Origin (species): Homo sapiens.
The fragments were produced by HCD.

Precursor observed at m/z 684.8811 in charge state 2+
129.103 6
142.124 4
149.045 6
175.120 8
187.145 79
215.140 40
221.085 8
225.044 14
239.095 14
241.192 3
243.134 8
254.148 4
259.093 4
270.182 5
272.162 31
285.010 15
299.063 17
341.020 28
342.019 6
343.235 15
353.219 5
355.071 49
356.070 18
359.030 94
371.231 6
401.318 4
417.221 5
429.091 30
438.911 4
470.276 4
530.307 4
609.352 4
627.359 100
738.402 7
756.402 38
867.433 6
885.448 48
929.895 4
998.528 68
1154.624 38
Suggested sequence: TIGVLEEPLGNAR, probability 99%
PTMs: none | Calculated mass: 1367.7409 Da | Explained intensity: 60% | Species: Homo sapiens | Observed mass: 1367.748 Da
Matched peaks: 627.359 y6, 187.145 a2, 998.528 y9, 885.448 y8, 215.140 b2, 1154.624 y11, 756.402 y7, 272.162 b3, 343.235 a4, 243.134 LE internal, 175.120 y1, 371.231 b4, 867.433 y8-H2O, 270.182 IGV internal, 353.219 b4-H2O, 417.221 y4, 254.148 b3-H2O, 530.307 y5, 259.093 EE internal